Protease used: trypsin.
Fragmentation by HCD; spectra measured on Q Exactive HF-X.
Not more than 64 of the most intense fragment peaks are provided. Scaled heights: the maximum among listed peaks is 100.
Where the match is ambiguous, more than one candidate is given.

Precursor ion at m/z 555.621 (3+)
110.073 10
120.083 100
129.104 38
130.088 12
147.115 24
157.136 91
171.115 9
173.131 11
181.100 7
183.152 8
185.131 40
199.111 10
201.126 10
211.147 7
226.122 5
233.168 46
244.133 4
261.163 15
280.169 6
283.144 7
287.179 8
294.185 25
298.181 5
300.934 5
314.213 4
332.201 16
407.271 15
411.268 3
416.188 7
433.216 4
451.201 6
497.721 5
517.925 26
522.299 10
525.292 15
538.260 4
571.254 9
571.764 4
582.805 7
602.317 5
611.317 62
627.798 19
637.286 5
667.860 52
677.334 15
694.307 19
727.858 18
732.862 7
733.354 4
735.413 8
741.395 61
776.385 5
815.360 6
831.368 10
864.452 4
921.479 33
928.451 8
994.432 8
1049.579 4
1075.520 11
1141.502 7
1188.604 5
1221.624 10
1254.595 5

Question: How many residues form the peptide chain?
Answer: 14 residues long.

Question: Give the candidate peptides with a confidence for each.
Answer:
1. LPTVLFYHGWGSC(cam)K, confident, 99%

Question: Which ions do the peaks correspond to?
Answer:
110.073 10 immonium H
120.083 100 immonium F
129.104 38 y1-H2O
130.088 12 y1-NH3
147.115 24 y1
157.136 91 ?
171.115 9 ?
173.131 11 ?
181.100 7 ?
183.152 8 a2
185.131 40 ?
199.111 10 ?
201.126 10 ?
211.147 7 b2
226.122 5 ?
233.168 46 ?
244.133 4 ?
261.163 15 ?
280.169 6 internal PTV-H2O
283.144 7 ?
287.179 8 ?
294.185 25 b3-H2O
298.181 5 internal PTV
300.934 5 ?
314.213 4 internal TVL
332.201 16 ?
407.271 15 ?
411.268 3 b4
416.188 7 y7²⁺
433.216 4 ?
451.201 6 y4
497.721 5 y8²⁺
517.925 26 y13³⁺
522.299 10 ?
525.292 15 ?
538.260 4 ?
571.254 9 y9²⁺
571.764 4 ?
582.805 7 ?
602.317 5 ?
611.317 62 ?
627.798 19 y10²⁺
637.286 5 y5
667.860 52 ?
677.334 15 y11²⁺
694.307 19 y6
727.858 18 y12²⁺
732.862 7 ?
733.354 4 ?
735.413 8 ?
741.395 61 ?
776.385 5 y13²⁺
815.360 6 ?
831.368 10 y7
864.452 4 ?
921.479 33 ?
928.451 8 ?
994.432 8 y8
1049.579 4 ?
1075.520 11 ?
1141.502 7 y9
1188.604 5 ?
1221.624 10 ?
1254.595 5 y10
Probably co-isolated: ALFLGDKGENVDLFK, 3+, precursor 555.98. Ions: b2 185.131, b3 332.201, y3 407.271, y4 522.299, y6 735.413, y7 864.452, y8 921.479, y9 1049.579, y11 1221.624